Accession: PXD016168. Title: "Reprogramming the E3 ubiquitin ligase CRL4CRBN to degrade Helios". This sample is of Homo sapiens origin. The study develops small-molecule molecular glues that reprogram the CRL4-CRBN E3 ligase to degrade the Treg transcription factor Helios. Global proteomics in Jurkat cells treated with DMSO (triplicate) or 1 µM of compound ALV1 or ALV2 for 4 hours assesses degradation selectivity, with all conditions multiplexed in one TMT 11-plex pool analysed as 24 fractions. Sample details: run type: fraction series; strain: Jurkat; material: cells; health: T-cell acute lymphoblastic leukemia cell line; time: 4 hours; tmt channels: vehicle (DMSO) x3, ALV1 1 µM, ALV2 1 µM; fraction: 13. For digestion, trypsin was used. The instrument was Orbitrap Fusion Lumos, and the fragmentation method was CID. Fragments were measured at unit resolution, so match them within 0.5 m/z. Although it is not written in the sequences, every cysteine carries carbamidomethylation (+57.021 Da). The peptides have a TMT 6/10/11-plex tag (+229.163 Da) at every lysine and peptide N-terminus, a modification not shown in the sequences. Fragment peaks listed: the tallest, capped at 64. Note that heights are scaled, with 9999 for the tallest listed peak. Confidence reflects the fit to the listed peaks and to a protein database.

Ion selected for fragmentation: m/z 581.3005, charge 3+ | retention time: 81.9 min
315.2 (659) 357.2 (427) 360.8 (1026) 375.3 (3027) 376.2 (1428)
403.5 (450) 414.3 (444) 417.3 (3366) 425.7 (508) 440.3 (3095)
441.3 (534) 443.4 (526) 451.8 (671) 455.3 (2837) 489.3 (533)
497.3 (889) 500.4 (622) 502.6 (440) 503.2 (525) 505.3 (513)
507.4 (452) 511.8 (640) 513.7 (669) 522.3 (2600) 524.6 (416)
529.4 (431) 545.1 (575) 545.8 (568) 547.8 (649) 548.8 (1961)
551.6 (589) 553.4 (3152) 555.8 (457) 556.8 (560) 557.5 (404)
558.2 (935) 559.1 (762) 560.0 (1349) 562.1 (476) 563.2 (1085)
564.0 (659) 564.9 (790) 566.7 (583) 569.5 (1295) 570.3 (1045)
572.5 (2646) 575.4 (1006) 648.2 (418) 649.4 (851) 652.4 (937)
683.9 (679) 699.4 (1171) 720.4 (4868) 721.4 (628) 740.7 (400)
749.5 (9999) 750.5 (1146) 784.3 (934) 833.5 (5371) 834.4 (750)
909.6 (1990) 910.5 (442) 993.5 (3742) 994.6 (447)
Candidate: CVCALCPVLGAHR (0.99)
Modified residues: only the fixed ones | Formula: C70[13C]4H125N22[15N]O19S3 | Share of listed intensity explained: 62% | Cleavages seen: 9 of 12 | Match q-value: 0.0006 | From protein: Tripartite motif-containing protein 14 (TRIM14, Q14142) | Residues: 42-54 | Observed mass: 1740.880 Da
Peak assignments: {"749.5": "y7", "833.5": "b5", "720.4": "b4", "993.5": "b6", "417.3": "b5²⁺", "553.4": "y5", "440.3": "y4", "375.3": "y7²⁺", "455.3": "y8²⁺", "909.6": "y8", "750.5": "y7 13C", "360.8": "b4²⁺", "575.4": "precursor-H2O³⁺", "652.4": "y6", "784.3": "b12²⁺", "497.3": "b6²⁺", "649.4": "b3", "834.4": "b5 13C", "721.4": "b4 13C", "545.8": "b7²⁺", "441.3": "y4 13C", "489.3": "b2", "994.6": "b6 13C", "910.5": "y8 13C"}